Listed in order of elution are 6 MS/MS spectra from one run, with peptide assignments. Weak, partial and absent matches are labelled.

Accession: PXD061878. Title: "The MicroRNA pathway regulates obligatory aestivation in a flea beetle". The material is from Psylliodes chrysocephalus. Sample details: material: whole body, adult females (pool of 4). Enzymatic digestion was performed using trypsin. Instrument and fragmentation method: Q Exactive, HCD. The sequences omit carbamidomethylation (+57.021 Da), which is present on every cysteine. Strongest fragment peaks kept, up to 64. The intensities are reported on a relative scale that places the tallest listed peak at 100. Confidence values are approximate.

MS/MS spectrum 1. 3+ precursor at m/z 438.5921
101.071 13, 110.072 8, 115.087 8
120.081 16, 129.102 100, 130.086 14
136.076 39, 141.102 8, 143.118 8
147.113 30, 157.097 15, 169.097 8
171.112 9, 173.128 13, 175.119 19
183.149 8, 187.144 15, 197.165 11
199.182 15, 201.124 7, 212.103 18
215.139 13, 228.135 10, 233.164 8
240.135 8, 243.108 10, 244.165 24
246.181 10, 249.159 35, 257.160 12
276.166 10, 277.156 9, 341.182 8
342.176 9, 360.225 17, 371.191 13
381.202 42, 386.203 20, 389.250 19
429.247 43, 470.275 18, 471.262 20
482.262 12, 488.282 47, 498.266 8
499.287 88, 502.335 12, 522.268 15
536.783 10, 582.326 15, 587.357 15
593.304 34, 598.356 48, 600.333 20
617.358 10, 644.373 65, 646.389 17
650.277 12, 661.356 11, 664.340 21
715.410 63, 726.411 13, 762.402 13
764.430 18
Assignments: 129.102: y1-H2O, 499.287: b4, 644.373: y6, 715.410: y7, 598.356: b5, 488.282: y4, 147.113: y1, 386.203: b3, 470.275: y4-H2O, 360.225: y3, 120.081: b2-H2O 2+, 587.357: y5, 130.086: y1-NH3, 371.191: int QEL, 101.071: imm(Q), 726.411: b7, 482.262: b4-NH3, 257.160: b2, 228.135: int VAG, 246.181: y2, 342.176: int VQN, 240.135: b2-NH3
Peptide matches:
1) KQELVAGVQNVK isolated at M+1: confident, 99%

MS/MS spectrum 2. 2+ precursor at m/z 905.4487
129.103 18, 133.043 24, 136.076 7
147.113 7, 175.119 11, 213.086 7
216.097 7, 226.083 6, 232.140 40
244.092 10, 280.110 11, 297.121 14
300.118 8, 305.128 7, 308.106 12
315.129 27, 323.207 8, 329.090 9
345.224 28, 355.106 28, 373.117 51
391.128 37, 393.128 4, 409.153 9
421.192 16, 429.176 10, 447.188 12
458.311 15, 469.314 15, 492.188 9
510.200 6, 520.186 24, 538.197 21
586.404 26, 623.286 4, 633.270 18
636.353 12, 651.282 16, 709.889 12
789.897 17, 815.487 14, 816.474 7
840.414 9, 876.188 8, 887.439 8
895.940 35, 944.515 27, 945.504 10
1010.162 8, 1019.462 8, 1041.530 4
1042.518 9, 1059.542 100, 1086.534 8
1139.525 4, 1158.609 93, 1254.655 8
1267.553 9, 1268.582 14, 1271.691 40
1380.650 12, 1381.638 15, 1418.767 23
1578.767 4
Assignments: 1059.542: y9, 1158.609: y10, 373.117: b3-H2O, 1271.691: y11, 232.140: y2, 391.128: b3, 895.940: p-H2O 2+, 345.224: y3, 944.515: y8, 586.404: y5, 520.186: b4-H2O, 133.043: imm(C(cam)), 1418.767: y12, 538.197: b4, 633.270: b5-H2O, 789.897: y13 2+, 421.192: int CFL, 651.282: b5, 458.311: y4, 308.106: int CF, 636.353: y11 2+, 709.889: y12 2+, 280.110: int CF-CO, 175.119: y1, 244.092: int EN, 1042.518: y9-NH3, 409.153: int TCF, 840.414: y14 2+, 1254.655: y11-NH3, 216.097: int EN-CO, 213.086: b2-H2O, 510.200: a4, 226.083: int EN-H2O, 1041.530: y9-H2O, 623.286: a5
Peptide matches:
1) ETCFLVDENDKIIGR isolated at M+1: confident, 99%

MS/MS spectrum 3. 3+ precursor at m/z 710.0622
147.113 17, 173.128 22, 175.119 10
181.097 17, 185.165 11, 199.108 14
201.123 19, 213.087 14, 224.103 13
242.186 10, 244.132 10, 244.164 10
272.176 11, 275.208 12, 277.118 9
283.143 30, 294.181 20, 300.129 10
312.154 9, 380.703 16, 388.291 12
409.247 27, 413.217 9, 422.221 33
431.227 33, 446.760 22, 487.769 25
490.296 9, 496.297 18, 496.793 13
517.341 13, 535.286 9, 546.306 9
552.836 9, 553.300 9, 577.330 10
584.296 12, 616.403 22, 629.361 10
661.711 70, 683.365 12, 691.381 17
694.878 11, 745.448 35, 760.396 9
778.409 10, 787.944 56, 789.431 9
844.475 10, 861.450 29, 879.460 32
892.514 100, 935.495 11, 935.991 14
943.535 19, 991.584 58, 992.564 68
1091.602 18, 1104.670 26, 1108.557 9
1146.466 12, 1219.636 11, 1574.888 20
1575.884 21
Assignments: 892.514: y7, 661.711: y18 3+, 991.584: y8, 787.944: y14 2+, 745.448: y6, 283.143: int PAN, 409.247: int PPTI, 1104.670: y9, 446.760: y7 2+, 616.403: y5, 1575.884: y14 isotope, 1574.888: y14, 943.535: y17 2+, 496.297: y8 2+, 147.113: y1, 517.341: y4, 224.103: b3-H2O, 275.208: y2, 388.291: y3, 844.475: y15 2+, 629.361: y17 3+, 535.286: b6-H2O, 553.300: b6, 552.836: y9 2+
Peptide matches:
1) GSPPTIPANSTLVFEVELKK isolated at M+1: confident, 99%

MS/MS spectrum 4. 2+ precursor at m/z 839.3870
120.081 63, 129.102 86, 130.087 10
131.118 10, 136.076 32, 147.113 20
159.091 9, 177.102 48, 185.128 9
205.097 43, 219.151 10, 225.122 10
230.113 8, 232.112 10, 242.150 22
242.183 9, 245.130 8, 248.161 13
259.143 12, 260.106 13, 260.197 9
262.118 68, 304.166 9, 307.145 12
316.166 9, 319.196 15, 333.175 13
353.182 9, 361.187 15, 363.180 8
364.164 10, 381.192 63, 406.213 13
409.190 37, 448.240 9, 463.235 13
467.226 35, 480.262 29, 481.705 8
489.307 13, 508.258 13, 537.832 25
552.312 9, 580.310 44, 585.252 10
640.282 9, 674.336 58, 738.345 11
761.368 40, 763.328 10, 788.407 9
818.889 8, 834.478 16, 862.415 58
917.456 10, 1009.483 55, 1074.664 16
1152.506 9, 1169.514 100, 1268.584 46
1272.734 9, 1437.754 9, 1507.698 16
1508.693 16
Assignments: 1169.514: y10, 129.102: y1-H2O, 262.118: b3, 120.081: imm(F), 381.192: y7 2+, 862.415: y8, 674.336: y6, 1009.483: y9, 177.102: a2, 1268.584: y11, 205.097: b2, 761.368: y7, 409.190: b4, 480.262: a5, 147.113: y1, 319.196: y3, 508.258: b5, 260.106: int VC, 248.161: y2, 232.112: int VC-CO, 130.087: y1-NH3, 448.240: y4, 304.166: int GFV
Peptide matches:
1) GFGFVCFTSPEEATK isolated at M+1: confident, 99%

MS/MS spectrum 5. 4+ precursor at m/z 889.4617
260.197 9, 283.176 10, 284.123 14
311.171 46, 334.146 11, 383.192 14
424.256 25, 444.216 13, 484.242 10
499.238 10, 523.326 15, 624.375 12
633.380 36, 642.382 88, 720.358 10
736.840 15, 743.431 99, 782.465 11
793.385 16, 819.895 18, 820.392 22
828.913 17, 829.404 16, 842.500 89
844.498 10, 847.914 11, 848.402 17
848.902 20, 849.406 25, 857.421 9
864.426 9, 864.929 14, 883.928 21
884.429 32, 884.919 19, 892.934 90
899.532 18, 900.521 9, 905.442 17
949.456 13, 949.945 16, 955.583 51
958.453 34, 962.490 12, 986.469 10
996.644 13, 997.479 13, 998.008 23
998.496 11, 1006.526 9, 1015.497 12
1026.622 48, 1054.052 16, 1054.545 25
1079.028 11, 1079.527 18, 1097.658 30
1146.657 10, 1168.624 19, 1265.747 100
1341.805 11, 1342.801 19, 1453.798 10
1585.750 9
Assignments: 1265.747: y13, 743.431: y7, 892.934: b17 2+, 842.500: y8, 642.382: y6, 955.583: y9, 1026.622: y10, 311.171: int PAAA, 633.380: y13 2+, 958.453: b18 2+, 884.429: b17-NH3 2+, 1097.658: y11, 424.256: int PAAAL, 820.392: b15-NH3 2+, 883.928: b17-H2O 2+, 819.895: b15-H2O 2+, 1079.527: b21 2+ isotope, 828.913: b15 2+, 793.385: b14 2+, 949.945: b18-NH3 2+, 523.326: int PAAALV, 736.840: b13 2+, 383.192: int PADV, 864.929: b16 2+ isotope, 284.123: int PAD, 949.456: b18-H2O 2+, 624.375: y6-H2O, 1079.028: b21 2+, 1453.798: y15, 864.426: b16 2+, 1585.750: b14, 260.197: y2
Peptide matches:
1) FADENGYNHPLTLLAAGMIAGMPAAALVTPADVIK isolated at M+2: probable, 90%

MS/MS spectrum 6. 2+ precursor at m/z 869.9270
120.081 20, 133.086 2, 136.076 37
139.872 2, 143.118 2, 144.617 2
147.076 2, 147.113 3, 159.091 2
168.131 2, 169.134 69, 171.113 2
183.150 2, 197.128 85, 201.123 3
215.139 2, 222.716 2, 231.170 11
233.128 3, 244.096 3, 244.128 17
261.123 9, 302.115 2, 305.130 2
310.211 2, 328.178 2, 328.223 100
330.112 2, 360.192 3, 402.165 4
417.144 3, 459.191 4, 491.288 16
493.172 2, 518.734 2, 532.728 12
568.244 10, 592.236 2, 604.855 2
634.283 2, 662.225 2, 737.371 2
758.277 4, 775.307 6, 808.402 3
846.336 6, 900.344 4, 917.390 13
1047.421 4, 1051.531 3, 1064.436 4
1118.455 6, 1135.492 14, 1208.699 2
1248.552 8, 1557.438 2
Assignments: 328.223: y3, 197.128: int PV, 169.134: int PV-CO, 136.076: imm(Y), 120.081: imm(F), 491.288: y4, 1135.492: b11, 917.390: b9, 231.170: y2, 261.123: int YP, 1248.552: b12, 775.307: b7, 846.336: b8, 1118.455: b11-NH3, 758.277: b7-NH3, 1047.421: b10-NH3, 900.344: b9-NH3, 1064.436: b10, 360.192: int YPV, 233.128: int YP-CO, 310.211: y3-H2O, 143.118: int GI-CO, 662.225: b6, 171.113: int GI
Peptide matches:
1) NTN[Deamidated]NCGIAAFALYPVL: possible, 50%
2) NTNN[Deamidated]CGIAAFALYPVL: possible, 45%